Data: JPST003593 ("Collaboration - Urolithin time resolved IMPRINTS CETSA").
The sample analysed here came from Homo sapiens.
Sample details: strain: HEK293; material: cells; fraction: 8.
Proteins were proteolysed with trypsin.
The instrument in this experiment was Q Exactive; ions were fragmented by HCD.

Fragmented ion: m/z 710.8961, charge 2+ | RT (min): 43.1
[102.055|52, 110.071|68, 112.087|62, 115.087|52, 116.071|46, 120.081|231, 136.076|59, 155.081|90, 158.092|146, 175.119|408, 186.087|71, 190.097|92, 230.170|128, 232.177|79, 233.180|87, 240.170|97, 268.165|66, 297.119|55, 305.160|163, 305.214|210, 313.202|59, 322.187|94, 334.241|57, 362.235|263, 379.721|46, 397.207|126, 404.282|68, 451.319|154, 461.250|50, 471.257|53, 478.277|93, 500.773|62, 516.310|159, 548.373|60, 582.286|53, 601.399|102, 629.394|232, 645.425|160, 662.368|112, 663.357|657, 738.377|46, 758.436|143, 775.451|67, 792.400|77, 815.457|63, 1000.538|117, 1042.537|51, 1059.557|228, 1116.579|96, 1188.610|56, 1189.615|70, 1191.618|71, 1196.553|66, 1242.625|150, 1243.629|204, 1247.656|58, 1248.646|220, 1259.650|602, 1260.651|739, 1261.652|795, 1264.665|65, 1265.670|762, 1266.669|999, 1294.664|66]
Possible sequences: {"(tmtpro)-GPGIEGQGVFR": "99%"}
Mods: a TMTpro tag on the N-terminus
Formula: C57[13C]7H102N16[15N]2O18
Cleavage: one end was not made by the enzyme
Order not shown by the fragments: P2-G3
Identified fragments:
- 102.055: imm. E
- 112.087: imm. R-NH3
- 120.081: imm. F
- 158.092: y1-NH3
- 175.119: y1
- 268.165: int. PGI
- 305.160: y2-NH3
- 305.214: cleaved tag
- 322.187: y2
- 334.241: a1
- 362.235: b1
- 397.207: int. PGIE
- 461.250: y4-NH3
- 478.277: y4
- 516.310: b3
- 582.286: int. PGIEGQ
- 601.399: a4
- 629.394: b4
- 663.357: y6
- 758.436: b5
- 792.400: y7
- 815.457: b6
- 1000.538: b8
- 1042.537: y10-NH3
- 1059.557: y10